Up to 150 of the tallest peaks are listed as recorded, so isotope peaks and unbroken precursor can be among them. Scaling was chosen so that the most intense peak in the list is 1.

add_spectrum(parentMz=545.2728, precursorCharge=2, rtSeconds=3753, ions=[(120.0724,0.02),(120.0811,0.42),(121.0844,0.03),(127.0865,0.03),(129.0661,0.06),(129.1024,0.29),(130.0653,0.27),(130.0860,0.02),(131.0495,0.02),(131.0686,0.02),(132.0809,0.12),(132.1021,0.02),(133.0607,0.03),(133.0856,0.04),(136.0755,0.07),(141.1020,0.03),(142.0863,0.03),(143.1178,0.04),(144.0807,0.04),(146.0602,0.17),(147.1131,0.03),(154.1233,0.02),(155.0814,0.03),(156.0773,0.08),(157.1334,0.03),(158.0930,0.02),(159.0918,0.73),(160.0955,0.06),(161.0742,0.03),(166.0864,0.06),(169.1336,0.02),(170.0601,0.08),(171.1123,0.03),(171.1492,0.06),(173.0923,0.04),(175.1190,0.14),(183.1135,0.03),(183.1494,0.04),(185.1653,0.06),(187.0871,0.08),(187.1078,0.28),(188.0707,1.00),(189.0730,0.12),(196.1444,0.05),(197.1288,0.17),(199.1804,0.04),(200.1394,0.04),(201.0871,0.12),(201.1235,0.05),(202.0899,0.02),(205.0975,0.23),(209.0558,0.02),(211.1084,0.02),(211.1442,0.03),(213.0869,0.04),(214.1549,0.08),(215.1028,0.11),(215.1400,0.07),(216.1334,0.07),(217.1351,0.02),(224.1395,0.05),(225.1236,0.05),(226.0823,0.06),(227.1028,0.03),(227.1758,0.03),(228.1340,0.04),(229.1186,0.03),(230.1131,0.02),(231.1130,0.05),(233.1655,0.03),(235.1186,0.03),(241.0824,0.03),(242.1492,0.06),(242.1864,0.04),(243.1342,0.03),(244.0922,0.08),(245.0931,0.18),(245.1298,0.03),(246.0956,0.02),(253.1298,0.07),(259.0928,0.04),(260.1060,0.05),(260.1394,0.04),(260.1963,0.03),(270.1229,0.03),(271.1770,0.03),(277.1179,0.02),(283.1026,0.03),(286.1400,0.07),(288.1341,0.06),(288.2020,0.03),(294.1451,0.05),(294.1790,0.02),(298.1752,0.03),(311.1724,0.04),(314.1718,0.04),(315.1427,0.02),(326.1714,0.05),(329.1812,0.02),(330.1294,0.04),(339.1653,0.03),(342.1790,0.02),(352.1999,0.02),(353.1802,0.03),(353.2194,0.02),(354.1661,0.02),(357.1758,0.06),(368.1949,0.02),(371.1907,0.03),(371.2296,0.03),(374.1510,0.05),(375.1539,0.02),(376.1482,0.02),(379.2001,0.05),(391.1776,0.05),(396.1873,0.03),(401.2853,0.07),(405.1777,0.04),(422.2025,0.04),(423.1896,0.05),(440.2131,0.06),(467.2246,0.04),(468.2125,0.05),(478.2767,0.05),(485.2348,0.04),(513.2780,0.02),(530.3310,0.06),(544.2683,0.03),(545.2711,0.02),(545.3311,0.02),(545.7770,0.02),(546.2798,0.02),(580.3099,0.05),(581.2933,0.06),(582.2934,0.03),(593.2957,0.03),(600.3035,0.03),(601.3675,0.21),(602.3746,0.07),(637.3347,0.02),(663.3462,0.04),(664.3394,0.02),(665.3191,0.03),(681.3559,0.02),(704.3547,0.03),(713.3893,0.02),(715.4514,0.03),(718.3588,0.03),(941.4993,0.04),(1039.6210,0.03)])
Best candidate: QIENLTWW, 80%
Peaks accounted for: {"159.0918": "Imm-W", "205.0975": "y1", "187.0871": "y1-18", "214.1549": "a2", "160.0955": "Imm-W+i", "242.1492": "b2", "581.2933": "b5-17", "225.1236": "b2-17", "224.1395": "b2-18", "468.2125": "b4-17", "580.3099": "b5-18", "391.1776": "y2", "467.2246": "b4-18", "485.2348": "b4", "582.2934": "b5-17+i", "353.1802": "b3-18", "371.1907": "b3", "681.3559": "b6-18", "545.2711": "prec^2", "354.1661": "b3-17", "545.7770": "prec^2+i", "546.2798": "prec^2+2i"}

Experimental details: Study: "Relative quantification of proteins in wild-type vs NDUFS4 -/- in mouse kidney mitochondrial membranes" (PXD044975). Organism(s): Mus musculus. The sample: material: kidney mitochondrial membranes; genotype: wild type; health: healthy; time: age 4-5 weeks. Digestion of the proteins employed trypsin. Data were collected with HCD fragmentation on Q Exactive HF.